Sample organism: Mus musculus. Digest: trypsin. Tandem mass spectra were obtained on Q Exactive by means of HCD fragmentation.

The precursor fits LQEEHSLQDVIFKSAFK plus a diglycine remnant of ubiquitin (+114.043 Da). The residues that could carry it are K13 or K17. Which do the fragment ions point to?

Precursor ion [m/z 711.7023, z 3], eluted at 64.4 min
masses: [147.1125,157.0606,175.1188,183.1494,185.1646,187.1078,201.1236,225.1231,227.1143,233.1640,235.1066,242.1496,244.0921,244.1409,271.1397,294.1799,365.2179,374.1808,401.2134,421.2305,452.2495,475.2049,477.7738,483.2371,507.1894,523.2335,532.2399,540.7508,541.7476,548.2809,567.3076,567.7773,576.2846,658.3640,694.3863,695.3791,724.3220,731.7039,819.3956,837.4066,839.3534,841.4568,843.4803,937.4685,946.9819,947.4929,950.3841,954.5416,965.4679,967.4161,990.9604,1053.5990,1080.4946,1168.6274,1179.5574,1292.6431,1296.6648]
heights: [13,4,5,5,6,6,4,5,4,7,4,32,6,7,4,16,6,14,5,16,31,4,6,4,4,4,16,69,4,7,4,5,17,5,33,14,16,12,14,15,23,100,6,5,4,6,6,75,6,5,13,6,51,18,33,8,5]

The evidence from y_1 at 147.1125, y_2 at 294.1799 and y_4 at 452.2495 fits K13 and not K17. Result: site K13, LQEEHSLQDVIFK[GG]SAFK.

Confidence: confident, 99%
Annotation: [(841.4568, "y_6"), (954.5416, "y_7"), (540.7508, "b_9++"), (1080.4946, "b_9"), (1179.5574, "b_10"), (694.3863, "y_5"), (242.1496, "b_2"), (452.2495, "y_4"), (1168.6274, "y_9"), (294.1799, "y_2"), (532.2399, "b_9-NH3++"), (421.2305, "y_6++"), (724.3220, "b_6"), (837.4066, "b_7"), (819.3956, "b_7-H2O"), (147.1125, "y_1"), (1292.6431, "b_11"), (548.2809, "int FK[GG]SA"), (365.2179, "y_3"), (244.0921, "int QD"), (1053.5990, "y_8"), (477.7738, "y_7++"), (965.4679, "b_8"), (937.4685, "y_15-H2O++"), (401.2134, "int K[GG]SA"), (225.1231, "b_2-NH3"), (201.1236, "int SL"), (483.2371, "b_8++")]